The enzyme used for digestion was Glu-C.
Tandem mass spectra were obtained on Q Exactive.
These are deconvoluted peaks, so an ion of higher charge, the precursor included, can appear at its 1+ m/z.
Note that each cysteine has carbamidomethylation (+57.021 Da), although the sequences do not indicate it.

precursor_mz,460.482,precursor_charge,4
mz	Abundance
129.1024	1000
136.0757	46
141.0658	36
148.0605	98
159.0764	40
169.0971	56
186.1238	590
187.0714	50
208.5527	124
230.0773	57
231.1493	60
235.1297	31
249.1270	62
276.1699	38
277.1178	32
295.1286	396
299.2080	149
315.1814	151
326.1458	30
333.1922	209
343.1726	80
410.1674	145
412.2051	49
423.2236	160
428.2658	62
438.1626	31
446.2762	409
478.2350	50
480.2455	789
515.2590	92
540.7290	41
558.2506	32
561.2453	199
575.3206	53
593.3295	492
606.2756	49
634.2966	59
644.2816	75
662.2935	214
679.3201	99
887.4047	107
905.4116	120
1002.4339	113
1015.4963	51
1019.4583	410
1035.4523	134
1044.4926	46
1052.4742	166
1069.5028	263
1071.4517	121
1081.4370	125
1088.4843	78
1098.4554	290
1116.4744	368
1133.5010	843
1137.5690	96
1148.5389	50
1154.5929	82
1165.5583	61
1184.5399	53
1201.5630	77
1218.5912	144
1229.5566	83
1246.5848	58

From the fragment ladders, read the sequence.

Neutral mass 1837.899 Da (precursor m/z 460.482, 4+).

y series (read from the C-terminus; start 19.018, water plus a proton):
y1 148.0605: +129.0427 = E
y2 295.1286: +147.0681 = F
y3 423.2236: +128.0950 = K
y4 480.2455: +57.0219 = G
y5 593.3295: +113.0840 = L/I
End of the y ladder to MH+: 1245.58 = an unresolved gap

Starting from a proton (1.007), the b series reads from the N-terminus:
b ion 187.0714: +186.0641 = maybe W, or A + D, or E + G; order not shown
b ion 343.1726: +156.1012 = R
b ion 561.2453: +218.0727 = maybe A + M(+15.99), or M + S; order not shown
b ion 662.2935: +101.0482 = T
b ion 905.4116: +243.1181 = maybe D + K, or G + W, or R + S; order not shown
b ion 1019.4583: +114.0467 = N
b ion 1133.5010: +114.0427 = N
b ion 1246.5848: +113.0838 = L/I

These singly charged ions give only part of the sequence: (186.0641 Da)R(218.0727 Da)T(243.1181 Da)NNLLGKFE. Leu and Ile weigh the same, so both are written L.

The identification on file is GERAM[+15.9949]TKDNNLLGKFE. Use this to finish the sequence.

The gap of 186.0641 is GE, calculated 186.064.
The gap of 218.0727 is AM[+15.9949], calculated 218.073.
The gap of 243.1181 is KD, calculated 243.122.
The whole peptide comes to 1837.899 Da, against 1837.899 measured.

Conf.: near certain
Identified fragments:
| m/z | ion |
|---|---|
| 148.0605 | y1 |
| 295.1286 | y2 |
| 423.2236 | y3 |
| 480.2455 | y4 |
| 593.3295 | y5 |
| 187.0714 | b2 |
| 343.1726 | b3 |
| 561.2453 | b5 |
| 662.2935 | b6 |
| 905.4116 | b8 |
| 1019.4583 | b9 |
| 1133.5010 | b10 |
| 1246.5848 | b11 |
| 277.1178 | y2-H2O |
| 575.3206 | y5-H2O |
| 326.1458 | b3-NH3 |
| 644.2816 | b6-H2O |
| 887.4047 | b8-H2O |
| 1002.4339 | b9-NH3 |
| 1069.5028 | b10-CH4SO |
| 1116.4744 | b10-NH3 |
| 558.2506 | b10-H2O(2+) |
| 1229.5566 | b11-NH3 |
| 159.0764 | a2 |
| 315.1814 | a3 |
| 634.2966 | a6 |
| 1218.5912 | a11 |
| 186.1238 | int. GK |
| 230.0773 | int. DN |
| 276.1699 | int. KF |
| 299.2080 | int. LGK |
| 333.1922 | int. GKF |
| 446.2762 | int. LGKF |